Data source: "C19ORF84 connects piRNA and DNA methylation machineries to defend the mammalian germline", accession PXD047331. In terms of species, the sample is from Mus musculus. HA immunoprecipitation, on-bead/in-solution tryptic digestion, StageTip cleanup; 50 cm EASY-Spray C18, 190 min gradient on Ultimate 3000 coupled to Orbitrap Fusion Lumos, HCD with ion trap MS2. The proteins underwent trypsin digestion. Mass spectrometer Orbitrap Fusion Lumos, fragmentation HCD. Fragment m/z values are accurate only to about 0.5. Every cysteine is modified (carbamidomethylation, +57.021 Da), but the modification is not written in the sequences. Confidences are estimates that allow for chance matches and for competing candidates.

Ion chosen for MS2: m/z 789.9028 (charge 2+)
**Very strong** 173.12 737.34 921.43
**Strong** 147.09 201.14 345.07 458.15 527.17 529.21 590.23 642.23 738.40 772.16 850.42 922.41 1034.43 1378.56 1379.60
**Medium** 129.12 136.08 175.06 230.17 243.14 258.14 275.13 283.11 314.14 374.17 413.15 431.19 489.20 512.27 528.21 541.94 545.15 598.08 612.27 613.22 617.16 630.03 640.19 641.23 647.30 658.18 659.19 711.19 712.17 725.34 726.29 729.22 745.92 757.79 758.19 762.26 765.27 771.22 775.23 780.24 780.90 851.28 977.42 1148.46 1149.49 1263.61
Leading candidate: SIN[Deamidated]DNIAIFTDVQK (prob. 98%)
Precursor error: -1.7 ppm; Share of listed intensity explained: 66%; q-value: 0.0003; Source protein: Cytoskeleton-associated protein 4 (Ckap4, Q8BMK4); Protein's organism: Mus musculus; Order not shown by the fragments: S1-I2
Ions assigned: 921.43 is y8, 737.34 is y6, 173.12 is a2, 850.42 is y7, 1378.56 is y12, 922.41 is y8 iso1, 1379.60 is y12 iso1, 201.14 is b2, 590.23 is y5, 738.40 is y6 iso1, 1034.43 is y9, 527.17 is b5-H2O, 147.09 is y1, 851.28 is y7 iso1, 1148.46 is y10, 658.18 is b6, 489.20 is y4, 641.23 is b6-NH3, 712.17 is b7-NH3, 780.90 is parent-H2O²⁺, 640.19 is b6-H2O, 258.14 is y2-NH3, 374.17 is y3, 431.19 is b4, 545.15 is b5, 711.19 is b7-H2O, 1263.61 is y11, 413.15 is b4-H2O, 275.13 is y2, 729.22 is b7